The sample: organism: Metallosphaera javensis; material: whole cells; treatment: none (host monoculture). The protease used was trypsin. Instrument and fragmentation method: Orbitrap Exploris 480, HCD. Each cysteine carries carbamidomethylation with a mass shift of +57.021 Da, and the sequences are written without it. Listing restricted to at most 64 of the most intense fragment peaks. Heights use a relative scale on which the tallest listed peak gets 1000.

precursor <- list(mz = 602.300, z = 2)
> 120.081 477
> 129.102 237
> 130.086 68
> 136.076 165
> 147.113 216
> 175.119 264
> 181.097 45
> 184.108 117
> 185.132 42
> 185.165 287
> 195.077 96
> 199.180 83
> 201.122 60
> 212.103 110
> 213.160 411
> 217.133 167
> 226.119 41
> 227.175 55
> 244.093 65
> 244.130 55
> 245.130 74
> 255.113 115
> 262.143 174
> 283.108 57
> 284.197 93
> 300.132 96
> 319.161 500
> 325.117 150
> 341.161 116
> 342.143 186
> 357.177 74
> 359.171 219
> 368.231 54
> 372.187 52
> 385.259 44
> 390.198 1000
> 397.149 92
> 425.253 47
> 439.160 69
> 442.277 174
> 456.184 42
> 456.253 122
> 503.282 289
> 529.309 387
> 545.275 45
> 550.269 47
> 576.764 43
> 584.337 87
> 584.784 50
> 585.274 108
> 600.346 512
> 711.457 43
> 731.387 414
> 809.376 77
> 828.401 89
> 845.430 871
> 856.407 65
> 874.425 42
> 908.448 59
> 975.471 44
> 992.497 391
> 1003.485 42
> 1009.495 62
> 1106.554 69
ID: NPFNMASGPIR
Assignment confidence: 0.99
Elemental formula: C52H82N16O15S
Calculated monoisotopic mass: 1202.5866 Da
Intensity explained: 47%
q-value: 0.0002
Measured neutral mass: 1202.585 Da
Residues the ladder does not order: P9-I10
Peaks accounted for: 175.119 = y1, 385.259 = y3, 442.277 = y4, 529.309 = y5, 600.346 = y6, 731.387 = y7, 845.430 = y8, 992.497 = y9, 545.275 = y10++, 212.103 = b2, 359.171 = b3, 368.231 = y3-NH3, 425.253 = y4-NH3, 828.401 = y8-NH3, 975.471 = y9-NH3, 195.077 = b2-NH3, 341.161 = b3-H2O, 342.143 = b3-NH3, 456.184 = b4-NH3, 184.108 = a2, 217.133 = int(PF-CO), 245.130 = int(PF), 120.081 = F immonium